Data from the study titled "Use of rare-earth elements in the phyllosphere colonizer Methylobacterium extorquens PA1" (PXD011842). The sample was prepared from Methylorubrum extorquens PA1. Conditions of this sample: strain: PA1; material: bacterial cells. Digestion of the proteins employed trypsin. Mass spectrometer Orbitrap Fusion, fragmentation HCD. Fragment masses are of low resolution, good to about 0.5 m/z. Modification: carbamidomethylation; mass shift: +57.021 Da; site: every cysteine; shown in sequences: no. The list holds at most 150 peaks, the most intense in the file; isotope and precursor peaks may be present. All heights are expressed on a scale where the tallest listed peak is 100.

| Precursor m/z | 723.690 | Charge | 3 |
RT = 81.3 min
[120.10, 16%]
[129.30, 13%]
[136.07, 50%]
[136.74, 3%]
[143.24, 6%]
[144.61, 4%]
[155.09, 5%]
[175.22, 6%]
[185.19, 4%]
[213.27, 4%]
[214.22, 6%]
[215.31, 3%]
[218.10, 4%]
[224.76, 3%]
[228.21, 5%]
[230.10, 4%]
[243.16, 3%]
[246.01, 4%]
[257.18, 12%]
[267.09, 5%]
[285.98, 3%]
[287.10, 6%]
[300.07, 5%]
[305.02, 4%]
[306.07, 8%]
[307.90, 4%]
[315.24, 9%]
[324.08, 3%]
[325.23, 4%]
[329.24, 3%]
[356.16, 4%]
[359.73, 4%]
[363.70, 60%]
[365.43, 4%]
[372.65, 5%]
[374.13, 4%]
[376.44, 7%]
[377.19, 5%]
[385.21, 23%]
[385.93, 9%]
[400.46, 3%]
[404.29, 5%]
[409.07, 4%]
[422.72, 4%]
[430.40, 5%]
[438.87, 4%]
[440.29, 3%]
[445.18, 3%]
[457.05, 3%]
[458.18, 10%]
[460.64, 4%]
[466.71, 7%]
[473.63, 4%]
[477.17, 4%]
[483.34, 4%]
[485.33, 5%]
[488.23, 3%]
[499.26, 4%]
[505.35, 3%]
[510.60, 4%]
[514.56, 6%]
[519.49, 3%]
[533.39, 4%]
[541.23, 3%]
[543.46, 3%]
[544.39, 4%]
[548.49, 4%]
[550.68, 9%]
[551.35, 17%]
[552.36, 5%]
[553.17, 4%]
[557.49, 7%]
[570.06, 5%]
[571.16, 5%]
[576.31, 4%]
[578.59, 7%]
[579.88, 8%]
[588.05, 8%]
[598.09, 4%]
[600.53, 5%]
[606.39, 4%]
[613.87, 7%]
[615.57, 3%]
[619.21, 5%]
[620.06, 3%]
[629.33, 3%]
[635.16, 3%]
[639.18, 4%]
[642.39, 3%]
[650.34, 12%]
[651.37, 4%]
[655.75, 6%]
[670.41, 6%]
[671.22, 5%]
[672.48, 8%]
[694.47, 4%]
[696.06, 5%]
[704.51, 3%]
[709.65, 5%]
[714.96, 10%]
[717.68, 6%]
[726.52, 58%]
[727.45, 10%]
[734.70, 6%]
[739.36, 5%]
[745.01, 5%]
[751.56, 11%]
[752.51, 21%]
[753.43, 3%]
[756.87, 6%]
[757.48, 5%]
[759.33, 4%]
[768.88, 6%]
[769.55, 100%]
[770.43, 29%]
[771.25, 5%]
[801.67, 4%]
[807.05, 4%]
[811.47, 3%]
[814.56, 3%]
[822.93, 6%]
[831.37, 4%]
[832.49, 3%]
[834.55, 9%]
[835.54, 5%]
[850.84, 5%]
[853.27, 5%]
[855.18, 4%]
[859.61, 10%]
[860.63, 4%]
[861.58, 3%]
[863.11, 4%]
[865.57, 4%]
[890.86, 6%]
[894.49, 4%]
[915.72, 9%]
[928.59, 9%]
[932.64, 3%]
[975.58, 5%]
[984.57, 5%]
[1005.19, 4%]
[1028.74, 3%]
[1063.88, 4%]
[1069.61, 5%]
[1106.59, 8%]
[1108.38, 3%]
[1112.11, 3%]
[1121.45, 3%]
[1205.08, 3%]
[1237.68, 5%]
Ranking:
  AGQFFVGATLNMYPGPK[Carbamyl]GDR (90%)
Mods: carbamylation on K17
Formula: C97H145N27O28S
Calculated monoisotopic mass: 2168.0473 Da
Explained intensity: 32%
Backbone bonds with an ion: 9 of 19
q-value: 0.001
Precursor neutral mass: 2168.048 Da
Order not fixed by the main ion series: A1-Q3, G7-N11, G15-D19
Interpreted peaks: [(120.10, "imm. F"), (129.30, "b2 or b3²⁺"), (136.07, "imm. Y"), (175.22, "y1"), (257.18, "b3"), (385.21, "y7²⁺"), (404.29, "b4"), (551.35, "b5"), (552.36, "b5+i"), (650.34, "b6"), (651.37, "b6+i"), (672.48, "y6"), (751.56, "y14-H2O²⁺ or y7-H2O"), (752.51, "y7-NH3"), (753.43, "y7-NH3+i"), (769.55, "y7"), (770.43, "y7+i"), (1106.59, "b11"), (1237.68, "b12")]